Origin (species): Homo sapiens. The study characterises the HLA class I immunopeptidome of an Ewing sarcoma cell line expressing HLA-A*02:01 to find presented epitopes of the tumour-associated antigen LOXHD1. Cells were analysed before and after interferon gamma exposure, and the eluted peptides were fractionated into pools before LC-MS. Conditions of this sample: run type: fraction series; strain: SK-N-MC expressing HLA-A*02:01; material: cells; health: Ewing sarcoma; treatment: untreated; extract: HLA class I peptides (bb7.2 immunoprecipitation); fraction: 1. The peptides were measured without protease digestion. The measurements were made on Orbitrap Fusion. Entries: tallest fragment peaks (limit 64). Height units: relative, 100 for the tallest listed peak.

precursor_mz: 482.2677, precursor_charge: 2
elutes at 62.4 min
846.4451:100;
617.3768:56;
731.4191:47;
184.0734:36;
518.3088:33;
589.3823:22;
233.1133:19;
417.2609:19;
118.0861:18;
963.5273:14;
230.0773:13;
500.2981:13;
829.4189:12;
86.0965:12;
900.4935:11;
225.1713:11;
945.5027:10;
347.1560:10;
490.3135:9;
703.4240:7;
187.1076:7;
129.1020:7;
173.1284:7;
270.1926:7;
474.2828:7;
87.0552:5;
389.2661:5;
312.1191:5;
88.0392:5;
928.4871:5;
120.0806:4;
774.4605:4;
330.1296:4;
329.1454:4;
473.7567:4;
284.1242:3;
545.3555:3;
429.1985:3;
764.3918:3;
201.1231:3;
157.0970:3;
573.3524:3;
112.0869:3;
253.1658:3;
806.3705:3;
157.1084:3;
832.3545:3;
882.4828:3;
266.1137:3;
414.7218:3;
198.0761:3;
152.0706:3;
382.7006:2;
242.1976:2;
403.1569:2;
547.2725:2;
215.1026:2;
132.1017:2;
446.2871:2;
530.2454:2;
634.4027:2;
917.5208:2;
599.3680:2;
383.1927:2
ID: RLFTVNDV
Reliability: 0.99
Formula: C43H70N12O13; Monoisotopic mass: 962.5185 Da; Error: +2.4 ppm; Intensity explained: 76%; Cleavages seen: 6 of 7; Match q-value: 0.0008; Organism: Homo sapiens; Precursor neutral mass: 962.521 Da
Ions assigned: 118.0861 = y1; 233.1133 = y2; 347.1560 = y3; 547.2725 = y5; 270.1926 = b2; 417.2609 = b3; 518.3088 = b4; 617.3768 = b5; 731.4191 = b6; 846.4451 = b7; 215.1026 = y2-H2O; 329.1454 = y3-H2O; 330.1296 = y3-NH3; 429.1985 = y4-NH3; 530.2454 = y5-NH3; 253.1658 = b2-NH3; 500.2981 = b4-H2O; 599.3680 = b5-H2O; 829.4189 = b7-NH3; 414.7218 = b7-H2O²⁺; 242.1976 = a2; 389.2661 = a3; 490.3135 = a4; 589.3823 = a5; 703.4240 = a6; 473.7567 = prec-NH3²⁺; 963.5273 = prec; 173.1284 = int. TV-CO; 201.1231 = int. TV; 230.0773 = int. ND; 86.0965 = imm. L/I; 87.0552 = imm. N; 88.0392 = imm. D; 112.0869 = imm. R-NH3; 120.0806 = imm. F